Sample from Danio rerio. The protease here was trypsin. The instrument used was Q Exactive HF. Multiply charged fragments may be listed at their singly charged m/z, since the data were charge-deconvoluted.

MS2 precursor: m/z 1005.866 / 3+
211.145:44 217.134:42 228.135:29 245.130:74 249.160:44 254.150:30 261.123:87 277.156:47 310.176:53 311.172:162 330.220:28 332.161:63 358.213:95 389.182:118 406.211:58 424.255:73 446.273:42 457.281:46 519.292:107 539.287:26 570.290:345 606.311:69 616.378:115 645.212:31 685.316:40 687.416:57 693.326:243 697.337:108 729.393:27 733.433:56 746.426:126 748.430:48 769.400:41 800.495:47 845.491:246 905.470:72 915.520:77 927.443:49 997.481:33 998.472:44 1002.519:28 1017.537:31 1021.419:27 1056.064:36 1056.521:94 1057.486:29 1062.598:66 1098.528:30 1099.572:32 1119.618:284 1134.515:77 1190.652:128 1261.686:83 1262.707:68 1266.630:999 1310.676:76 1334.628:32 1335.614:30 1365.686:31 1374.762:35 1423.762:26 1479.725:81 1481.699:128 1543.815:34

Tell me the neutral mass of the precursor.
Multiplying (m/z − 1.00728) by 3 gives a neutral mass of 3014.576 Da.

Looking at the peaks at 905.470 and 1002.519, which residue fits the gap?
Gap of 97.049 observed, consistent with residue mass 97.053 for proline (P).

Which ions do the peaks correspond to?
y2+ 310.176
y4+ 570.290
y5+ 685.316
y7+ 927.443
y10+ 1266.630
y11+ 1365.686
y12+ 1479.725
y18++ 1056.064
b4+ 457.281
b6+ 733.433
b8+ 905.470
b9+ 1002.519
b10+ 1099.572
b12+ 1310.676
b13+ 1423.762
NVP internal 311.172
LPF internal 358.213
LNVP internal 424.255
PPPNL internal 519.292
PFIYGD internal 693.326
PIEELD internal 697.337

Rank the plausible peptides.
* VLPFIYGDPPPNLLNVPIEELDPYYK	very high

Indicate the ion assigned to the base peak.
The annotation at m/z 1266.630 is y10+, which stands for the last 10 residues (PIEELDPYYK), charge 1+.

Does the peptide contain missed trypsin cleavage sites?
No, none.

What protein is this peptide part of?
Sodium channel protein type 4 subunit alpha B (scn4ab, Q20JQ7), residues 62 to 87.

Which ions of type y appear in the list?
y2, y4, y5, y7, y10, y11, y12 and y18.